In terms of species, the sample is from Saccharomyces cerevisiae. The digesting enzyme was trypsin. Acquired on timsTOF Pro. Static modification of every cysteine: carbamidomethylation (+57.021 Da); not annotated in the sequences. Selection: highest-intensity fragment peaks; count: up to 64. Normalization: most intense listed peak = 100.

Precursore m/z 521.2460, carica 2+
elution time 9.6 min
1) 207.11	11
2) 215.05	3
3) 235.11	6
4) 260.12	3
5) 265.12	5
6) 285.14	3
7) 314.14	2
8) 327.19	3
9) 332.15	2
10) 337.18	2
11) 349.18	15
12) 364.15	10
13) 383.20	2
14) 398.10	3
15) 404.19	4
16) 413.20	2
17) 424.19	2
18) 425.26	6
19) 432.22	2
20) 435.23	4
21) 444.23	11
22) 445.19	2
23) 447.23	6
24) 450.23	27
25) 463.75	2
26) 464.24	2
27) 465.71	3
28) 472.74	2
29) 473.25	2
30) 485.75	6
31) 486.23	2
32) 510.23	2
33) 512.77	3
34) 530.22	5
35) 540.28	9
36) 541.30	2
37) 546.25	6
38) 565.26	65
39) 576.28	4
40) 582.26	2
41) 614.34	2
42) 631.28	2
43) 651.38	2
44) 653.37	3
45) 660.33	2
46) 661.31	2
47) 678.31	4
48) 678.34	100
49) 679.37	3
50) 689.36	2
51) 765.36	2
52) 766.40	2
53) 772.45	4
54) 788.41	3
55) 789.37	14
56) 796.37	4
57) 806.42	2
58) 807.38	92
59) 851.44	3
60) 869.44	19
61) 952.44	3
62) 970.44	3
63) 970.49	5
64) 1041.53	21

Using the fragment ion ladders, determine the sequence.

Precursor: m/z 521.2460; charge: 2+; neutral mass: 1040.477 Da.

y fragments, read from the C-terminus, starting with one water and one proton (19.018):
y ion 349.18: +330.16 = a stretch of undetermined residues
y ion 450.23: +101.05 = T
y ion 565.26: +115.03 = D
y ion 678.34: +113.08 = L/I
y ion 807.38: +129.04 = E
y ion 970.44: +163.06 = Y
What is left from the last y ion to MH+: 71.04 = A

b series | from N-terminus | start H+ (1.007):
b2 235.11: +234.10 = possibly A + Y, or F + S, or H + P
b3 364.15: +129.04 = E

Result: AYELDT[330.16], incomplete where a mass is shown. Each L may be isoleucine.

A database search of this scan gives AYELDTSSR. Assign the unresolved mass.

330.16 Da is SSR, whose residues add up to 330.165.
The whole peptide comes to 1040.477 Da, against 1040.477 measured.

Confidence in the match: 99%
Annotation: [(349.18, "y3"), (450.23, "y4"), (565.26, "y5"), (678.34, "y6"), (807.38, "y7"), (404.19, "y7^2+"), (970.44, "y8"), (235.11, "b2"), (364.15, "b3"), (332.15, "y3-NH3"), (432.22, "y4-H2O"), (660.33, "y6-H2O"), (661.31, "y6-NH3"), (789.37, "y7-H2O"), (207.11, "a2")]
Probably mixed in: ATSELDHLR (2+, m/z 521.27): b3 260.12, y3 425.26, y5 653.37, y7 869.44, y8 970.49